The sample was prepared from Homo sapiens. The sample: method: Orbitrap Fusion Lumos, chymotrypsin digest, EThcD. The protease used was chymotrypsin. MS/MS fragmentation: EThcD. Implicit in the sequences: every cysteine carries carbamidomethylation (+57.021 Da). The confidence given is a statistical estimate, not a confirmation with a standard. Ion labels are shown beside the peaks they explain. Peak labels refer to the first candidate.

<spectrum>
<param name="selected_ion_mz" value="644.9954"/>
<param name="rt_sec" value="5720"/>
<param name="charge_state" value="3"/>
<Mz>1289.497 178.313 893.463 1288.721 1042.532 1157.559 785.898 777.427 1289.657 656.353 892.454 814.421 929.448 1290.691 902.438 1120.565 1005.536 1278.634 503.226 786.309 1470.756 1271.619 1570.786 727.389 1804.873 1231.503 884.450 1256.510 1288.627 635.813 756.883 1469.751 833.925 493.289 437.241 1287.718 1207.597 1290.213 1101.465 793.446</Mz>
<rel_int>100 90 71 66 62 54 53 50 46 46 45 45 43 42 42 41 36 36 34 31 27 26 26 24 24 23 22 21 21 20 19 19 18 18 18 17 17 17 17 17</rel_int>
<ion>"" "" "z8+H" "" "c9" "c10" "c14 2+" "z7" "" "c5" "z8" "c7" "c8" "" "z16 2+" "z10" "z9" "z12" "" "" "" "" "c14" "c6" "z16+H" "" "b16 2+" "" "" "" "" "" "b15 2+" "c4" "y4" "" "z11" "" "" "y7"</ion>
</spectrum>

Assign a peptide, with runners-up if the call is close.
IQPHYASDLDKVEGLTF
Match confidence: secure

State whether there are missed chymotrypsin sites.
3 missed, following Y5, L9 and L15.

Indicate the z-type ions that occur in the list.
z7, z8, z9, z10, z11, z12 and z16.

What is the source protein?
Angiotensinogen (AGT, P01019), residues 336 to 352.